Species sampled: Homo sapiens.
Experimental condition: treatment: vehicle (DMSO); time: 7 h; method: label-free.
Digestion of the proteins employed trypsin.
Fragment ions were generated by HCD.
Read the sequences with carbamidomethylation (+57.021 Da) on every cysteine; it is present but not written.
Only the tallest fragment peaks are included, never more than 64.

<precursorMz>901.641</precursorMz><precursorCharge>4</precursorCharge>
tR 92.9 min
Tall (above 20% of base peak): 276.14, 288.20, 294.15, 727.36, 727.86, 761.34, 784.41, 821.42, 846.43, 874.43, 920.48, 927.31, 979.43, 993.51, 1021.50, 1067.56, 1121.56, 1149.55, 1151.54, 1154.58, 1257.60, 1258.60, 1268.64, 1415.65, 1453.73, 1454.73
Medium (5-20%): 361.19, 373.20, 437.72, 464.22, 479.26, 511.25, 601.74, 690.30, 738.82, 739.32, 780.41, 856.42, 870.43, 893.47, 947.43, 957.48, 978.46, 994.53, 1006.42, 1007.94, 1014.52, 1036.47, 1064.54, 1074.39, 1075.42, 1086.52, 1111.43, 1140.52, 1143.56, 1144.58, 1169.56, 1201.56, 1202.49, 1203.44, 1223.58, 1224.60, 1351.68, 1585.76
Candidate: unknown
Observed mass: 3602.535 Da